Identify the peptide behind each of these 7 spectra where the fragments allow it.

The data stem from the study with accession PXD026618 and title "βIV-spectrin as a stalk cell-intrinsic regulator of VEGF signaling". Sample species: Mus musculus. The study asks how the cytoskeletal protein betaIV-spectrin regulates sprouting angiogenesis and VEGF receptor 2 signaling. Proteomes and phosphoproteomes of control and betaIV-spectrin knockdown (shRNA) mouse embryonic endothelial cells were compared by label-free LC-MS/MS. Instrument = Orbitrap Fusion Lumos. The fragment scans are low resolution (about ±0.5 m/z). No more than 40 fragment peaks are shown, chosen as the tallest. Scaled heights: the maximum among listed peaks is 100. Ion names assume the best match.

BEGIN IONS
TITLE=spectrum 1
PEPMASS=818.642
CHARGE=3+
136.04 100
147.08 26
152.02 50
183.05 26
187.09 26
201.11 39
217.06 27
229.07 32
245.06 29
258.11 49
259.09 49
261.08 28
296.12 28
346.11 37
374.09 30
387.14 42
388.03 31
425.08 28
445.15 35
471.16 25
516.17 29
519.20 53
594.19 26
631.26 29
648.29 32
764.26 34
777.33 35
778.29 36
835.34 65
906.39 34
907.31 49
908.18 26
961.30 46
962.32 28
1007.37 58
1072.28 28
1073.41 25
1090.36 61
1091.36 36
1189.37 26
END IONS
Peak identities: -
Proposed peptide: not identified

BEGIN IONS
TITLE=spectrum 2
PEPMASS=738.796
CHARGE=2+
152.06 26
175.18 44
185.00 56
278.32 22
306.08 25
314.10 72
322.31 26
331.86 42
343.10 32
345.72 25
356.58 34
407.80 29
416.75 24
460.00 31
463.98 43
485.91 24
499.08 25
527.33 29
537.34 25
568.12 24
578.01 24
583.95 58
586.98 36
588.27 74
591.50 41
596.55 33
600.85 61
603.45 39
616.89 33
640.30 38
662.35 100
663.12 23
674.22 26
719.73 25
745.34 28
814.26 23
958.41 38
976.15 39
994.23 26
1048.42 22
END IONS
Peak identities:
y1 +R	175.18
y4 +TST	463.98
y6 +PT	662.35
b3 +DSE	331.86
b5 +AG	460.00
y7-H3PO4	745.34
y8-H3PO4²⁺	416.75
y10-H3PO4	976.15
b2-H2O	185.00
b3-H2O	314.10
b9-H3PO4	814.26
Proposed peptide: DSEAGSST(ph)PTTSTR (prob. 85%); alternatively DSEAGSS(ph)TPTTSTR (prob. 10%)
The fragments leave the site open.
Source protein: SWI/SNF-related matrix-associated actin-dependent regulator of chromatin subfamily A member 4 (Smarca4, Q3TKT4) | Order not fixed by the main ion series: D1-E3, A4-G5, S6-T8, P9-T10, T11-T13

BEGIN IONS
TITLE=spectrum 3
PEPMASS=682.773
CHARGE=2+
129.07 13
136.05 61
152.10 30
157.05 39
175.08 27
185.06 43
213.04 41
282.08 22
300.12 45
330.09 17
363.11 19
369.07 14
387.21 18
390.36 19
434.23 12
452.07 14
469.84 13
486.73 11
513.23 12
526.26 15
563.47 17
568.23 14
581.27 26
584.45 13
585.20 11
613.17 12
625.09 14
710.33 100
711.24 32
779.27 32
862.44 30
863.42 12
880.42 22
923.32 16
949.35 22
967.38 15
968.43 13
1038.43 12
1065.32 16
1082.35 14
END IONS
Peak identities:
y1 +R	175.08
y3 +ST	363.11
y4 +Y	526.26
y5 +S	613.17
y6 +P	710.33
y9 +STS(ph)	1065.32
b2 +SP	185.06
b3 +D	300.12
b4 +S	387.21
y7-H3PO4	779.27
y7-H3PO4²⁺	390.36
y8-H3PO4	880.42
y9-H3PO4	967.38
y10-H3PO4	1082.35
b3-H2O	282.08
b4-H2O	369.07
a2	157.05
immonium Y	136.05
y6+i	711.24
Proposed peptide: SPDSTS(ph)PSYSTR (prob. 98%)
Source protein: Trafficking protein particle complex subunit 12 (Trappc12, Q8K2L8) | Order not fixed by the main ion series: S1-P2, T5-S6, S10-T11

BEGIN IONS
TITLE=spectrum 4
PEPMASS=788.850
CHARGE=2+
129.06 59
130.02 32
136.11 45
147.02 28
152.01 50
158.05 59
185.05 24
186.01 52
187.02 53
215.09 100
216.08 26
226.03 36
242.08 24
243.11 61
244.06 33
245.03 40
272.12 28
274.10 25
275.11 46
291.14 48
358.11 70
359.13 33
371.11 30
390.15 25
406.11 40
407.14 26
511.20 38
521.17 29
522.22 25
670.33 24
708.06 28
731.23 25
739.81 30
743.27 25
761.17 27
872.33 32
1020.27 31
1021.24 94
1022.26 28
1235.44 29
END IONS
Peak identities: -
Proposed peptide: unknown

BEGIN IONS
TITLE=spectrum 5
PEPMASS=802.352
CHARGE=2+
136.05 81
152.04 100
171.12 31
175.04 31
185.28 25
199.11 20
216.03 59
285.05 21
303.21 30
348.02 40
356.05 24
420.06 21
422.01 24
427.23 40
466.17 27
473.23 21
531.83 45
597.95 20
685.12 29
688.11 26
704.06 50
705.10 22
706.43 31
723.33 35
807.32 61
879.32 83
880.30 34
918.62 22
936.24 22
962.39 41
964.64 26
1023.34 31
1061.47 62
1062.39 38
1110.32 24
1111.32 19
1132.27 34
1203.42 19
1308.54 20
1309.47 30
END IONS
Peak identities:
y1 +R	175.04
y4 +SSA	420.06
y9	879.32
b2 +SQ	216.03
b3 +S	303.21
y10-H3PO4	962.39
y11-H3PO4	1061.47
y13-H3PO4	1203.42
b2-NH3	199.11
b3-H2O	285.05
b4-H2O	356.05
b5-H2O	427.23
y9+i	880.30
y11-H3PO4+i	1062.39
Proposed peptide: SQSAAVT(ph)PSSSTSSAR (prob. 90%)
Source protein: Proteasomal ubiquitin receptor ADRM1 (Adrm1, Q9JKV1) | Order not fixed by the main ion series: S1-Q2, A4-T7, P8-T12, S13-A15

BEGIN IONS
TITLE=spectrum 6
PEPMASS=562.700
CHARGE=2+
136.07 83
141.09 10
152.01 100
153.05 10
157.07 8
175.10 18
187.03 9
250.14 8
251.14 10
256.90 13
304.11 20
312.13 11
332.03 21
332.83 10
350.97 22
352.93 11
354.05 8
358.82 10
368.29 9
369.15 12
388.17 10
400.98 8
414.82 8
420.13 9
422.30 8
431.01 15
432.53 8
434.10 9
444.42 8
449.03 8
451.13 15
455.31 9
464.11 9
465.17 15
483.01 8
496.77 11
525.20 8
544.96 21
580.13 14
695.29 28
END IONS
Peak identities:
y1 +R	175.10
y2 +E	304.11
y3 +F	451.13
y4 +E	580.13
y5 +D	695.29
y1-H2O	157.07
y3-NH3	434.10
b3-H3PO4	332.03
Proposed peptide: S(ph)DFDEFER (prob. 99%)
Source protein: Splicing factor U2AF 65 kDa subunit (U2af2, P26369) | Order not fixed by the main ion series: S1-F3

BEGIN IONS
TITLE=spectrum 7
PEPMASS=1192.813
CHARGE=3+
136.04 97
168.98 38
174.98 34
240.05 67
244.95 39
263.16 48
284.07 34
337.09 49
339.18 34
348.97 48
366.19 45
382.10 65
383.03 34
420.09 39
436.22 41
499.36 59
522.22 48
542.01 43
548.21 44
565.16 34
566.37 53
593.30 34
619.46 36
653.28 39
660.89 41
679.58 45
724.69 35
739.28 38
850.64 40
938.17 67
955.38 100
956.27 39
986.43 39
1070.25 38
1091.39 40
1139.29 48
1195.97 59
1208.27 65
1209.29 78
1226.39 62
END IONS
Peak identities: -
Proposed peptide: none found